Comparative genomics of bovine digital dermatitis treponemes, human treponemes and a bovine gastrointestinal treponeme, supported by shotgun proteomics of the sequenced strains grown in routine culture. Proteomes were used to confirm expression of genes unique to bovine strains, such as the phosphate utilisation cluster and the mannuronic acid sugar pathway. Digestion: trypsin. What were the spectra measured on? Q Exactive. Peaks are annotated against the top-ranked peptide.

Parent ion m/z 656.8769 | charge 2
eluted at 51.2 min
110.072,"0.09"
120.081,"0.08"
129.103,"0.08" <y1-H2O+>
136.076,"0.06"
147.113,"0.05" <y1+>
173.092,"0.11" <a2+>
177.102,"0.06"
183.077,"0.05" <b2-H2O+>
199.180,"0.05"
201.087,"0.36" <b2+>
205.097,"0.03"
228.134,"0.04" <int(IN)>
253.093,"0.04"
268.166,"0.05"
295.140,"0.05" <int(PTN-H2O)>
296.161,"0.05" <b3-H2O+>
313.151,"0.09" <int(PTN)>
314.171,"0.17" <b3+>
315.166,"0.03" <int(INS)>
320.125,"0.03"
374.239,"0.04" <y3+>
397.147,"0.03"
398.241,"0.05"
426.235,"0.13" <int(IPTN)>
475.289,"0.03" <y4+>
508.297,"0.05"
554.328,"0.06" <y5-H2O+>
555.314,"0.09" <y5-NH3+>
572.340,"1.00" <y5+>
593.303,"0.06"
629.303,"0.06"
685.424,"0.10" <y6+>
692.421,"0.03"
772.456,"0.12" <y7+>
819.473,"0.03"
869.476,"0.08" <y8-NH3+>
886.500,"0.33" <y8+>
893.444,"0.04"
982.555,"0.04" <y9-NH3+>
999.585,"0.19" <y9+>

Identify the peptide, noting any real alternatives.
EAIINSIPTNLK (99%)